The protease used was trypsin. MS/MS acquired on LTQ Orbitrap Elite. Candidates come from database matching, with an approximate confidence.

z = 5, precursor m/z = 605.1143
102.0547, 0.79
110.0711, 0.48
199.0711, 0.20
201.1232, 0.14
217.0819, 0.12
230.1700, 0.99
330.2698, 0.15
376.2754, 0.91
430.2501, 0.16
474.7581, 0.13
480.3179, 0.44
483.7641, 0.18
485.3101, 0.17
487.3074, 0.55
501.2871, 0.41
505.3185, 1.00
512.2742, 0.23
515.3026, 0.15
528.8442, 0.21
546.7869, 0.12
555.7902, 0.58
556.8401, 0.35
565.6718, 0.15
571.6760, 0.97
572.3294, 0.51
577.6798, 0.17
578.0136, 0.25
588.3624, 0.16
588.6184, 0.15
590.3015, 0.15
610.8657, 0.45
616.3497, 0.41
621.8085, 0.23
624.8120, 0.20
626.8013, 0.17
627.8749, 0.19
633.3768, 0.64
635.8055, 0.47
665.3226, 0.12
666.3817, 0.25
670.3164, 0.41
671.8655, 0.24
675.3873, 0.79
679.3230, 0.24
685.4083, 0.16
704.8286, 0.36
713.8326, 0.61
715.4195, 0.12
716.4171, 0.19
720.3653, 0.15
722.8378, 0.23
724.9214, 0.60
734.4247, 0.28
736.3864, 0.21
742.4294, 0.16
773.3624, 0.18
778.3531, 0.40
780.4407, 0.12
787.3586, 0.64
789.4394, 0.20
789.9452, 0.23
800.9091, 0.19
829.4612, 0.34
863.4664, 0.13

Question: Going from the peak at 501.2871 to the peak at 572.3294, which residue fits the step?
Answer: The interval measures 71.0423 and matches alanine (A), residue mass 71.0371.

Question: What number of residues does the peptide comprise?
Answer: The peptide has 22 residues.

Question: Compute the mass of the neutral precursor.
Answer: The value is 3020.535 Da, the product of (m/z − 1.00728) and 5.

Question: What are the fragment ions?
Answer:
mz,ion
376.2754,y1
505.3185,y2
633.3768,y3
734.4247,y4
863.4664,y5
610.8657,y6++
675.3873,y7++
724.9214,y8++
789.4394,y9++
430.2501,b2
501.2871,b3
572.3294,b4
685.4083,b5
742.4294,b6
829.4612,b7
483.7641,b8++
512.2742,b9++
555.7902,b10++
635.8055,b11++
679.3230,b12++
722.8378,b13++
787.3586,b14++
720.3653,b17+++
487.3074,y2-H2O
616.3497,y3-NH3
716.4171,y4-H2O
666.3817,y7-H2O++
780.4407,y9-H2O++
474.7581,b8-H2O++
546.7869,b10-H2O++
626.8013,b11-H2O++
670.3164,b12-H2O++
713.8326,b13-H2O++
778.3531,b14-H2O++
199.0711,int. SE-H2O
217.0819,int. SE
715.4195,int. EVEK[TMT6plex]
102.0547,imm(E)
110.0711,imm(H)
230.1700,intact tag
789.9452,y9++ isotope

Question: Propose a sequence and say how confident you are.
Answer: [TMT6plex]-EAAALGSHGSC[Carbamidomethyl]SSEVEK[TMT6plex]ETQEK[TMT6plex]
Conf.: 0.99

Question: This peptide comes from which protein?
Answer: V-type proton ATPase subunit G (Atp6v1g1, B2GUV5), residues 59 to 80.

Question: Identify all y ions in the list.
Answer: y1, y2, y3, y4, y5, y6, y7, y8 and y9.

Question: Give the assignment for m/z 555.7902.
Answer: That's b10++ at m/z 555.7902, in other words the first 10 residues (EAAALGSHGS), charge 2+.